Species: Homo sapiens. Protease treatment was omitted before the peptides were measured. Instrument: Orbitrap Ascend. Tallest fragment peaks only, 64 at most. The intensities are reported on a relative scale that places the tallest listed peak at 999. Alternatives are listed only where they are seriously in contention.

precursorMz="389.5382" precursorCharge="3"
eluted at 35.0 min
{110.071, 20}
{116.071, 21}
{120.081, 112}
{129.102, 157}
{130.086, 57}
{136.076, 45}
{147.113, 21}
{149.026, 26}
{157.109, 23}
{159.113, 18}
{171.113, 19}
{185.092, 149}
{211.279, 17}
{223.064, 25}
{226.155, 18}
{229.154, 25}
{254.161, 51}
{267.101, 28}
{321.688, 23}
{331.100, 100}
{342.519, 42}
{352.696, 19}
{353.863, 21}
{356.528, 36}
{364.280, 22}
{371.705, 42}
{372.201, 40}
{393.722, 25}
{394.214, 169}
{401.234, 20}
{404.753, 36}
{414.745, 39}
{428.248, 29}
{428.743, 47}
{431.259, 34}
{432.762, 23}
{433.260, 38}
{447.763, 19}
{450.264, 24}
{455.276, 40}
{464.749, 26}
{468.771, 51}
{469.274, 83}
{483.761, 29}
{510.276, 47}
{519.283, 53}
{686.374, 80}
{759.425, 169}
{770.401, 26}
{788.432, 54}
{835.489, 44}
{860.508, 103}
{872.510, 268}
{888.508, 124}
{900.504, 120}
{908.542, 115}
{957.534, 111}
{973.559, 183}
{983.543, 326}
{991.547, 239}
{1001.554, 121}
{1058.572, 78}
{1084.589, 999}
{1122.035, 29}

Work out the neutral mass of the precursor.
Subtract 1.00728 from the m/z and multiply the result by 3: 1165.593 Da.

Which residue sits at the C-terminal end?
The residue is methionine (M).

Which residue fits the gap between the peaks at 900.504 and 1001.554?
Taking the difference yields 101.050, in agreement with threonine (T), residue mass 101.048.

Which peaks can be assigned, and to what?
267.101 is y2 +TM(+15.99); 254.161 is b2 +RP; 401.234 is b3 +F; 686.374 is b5 +ER; 394.214 is b6++ +T; 900.504 is b7 +I; 1001.554 is b8 +T; 770.401 is b6-NH3; 983.543 is b8-H2O; 872.510 is a7; 973.559 is a8; 120.081 is immonium F

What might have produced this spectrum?
* RPFERTITM(+15.99) (confident, 99%)

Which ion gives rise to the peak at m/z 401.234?
The peak at m/z 401.234 is b3: the first 3 residues (RPF), charge 1+.

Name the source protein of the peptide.
Syntenin-1 (SDCBP, O00560), residues 193 to 201.

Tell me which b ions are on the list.
b2, b3, b5, b6, b7 and b8.

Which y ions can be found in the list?
y2.